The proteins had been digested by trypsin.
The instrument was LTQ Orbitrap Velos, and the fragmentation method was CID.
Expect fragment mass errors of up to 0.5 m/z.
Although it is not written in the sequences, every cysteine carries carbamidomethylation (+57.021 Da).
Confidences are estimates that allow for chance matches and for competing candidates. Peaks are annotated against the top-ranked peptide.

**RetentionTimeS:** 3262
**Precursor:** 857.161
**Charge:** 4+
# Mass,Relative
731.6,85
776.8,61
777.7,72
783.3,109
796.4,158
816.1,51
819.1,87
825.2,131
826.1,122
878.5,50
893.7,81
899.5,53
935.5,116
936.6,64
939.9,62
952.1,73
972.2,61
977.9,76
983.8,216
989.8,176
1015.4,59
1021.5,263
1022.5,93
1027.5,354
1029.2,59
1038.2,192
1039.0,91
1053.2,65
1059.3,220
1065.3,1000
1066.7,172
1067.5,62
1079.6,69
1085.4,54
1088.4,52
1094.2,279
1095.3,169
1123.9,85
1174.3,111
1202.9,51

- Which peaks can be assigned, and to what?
  731.6 y7, 878.5 y8 +M[+15.9949], 935.5 y9 +G, 1079.6 y11 +GS, 1038.2 b18(2+), 1066.7 b19(2+) +G, 1123.9 b21(2+) +GG, 1174.3 b22(2+) +T, 783.3 b22(3+), 1027.5 b30(3+), 1065.3 b31(3+) +I, 936.6 y9 isotope

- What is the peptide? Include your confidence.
  KEAESCDCLQGFQIAHSLGGGTGSGM[+15.9949]GTLLISK
Probability correct: 99%

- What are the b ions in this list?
  b18, b19, b21, b22, b30 and b31.

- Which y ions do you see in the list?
  y7, y8, y9 and y11.

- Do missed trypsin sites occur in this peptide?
  1; cleavage was missed after K1.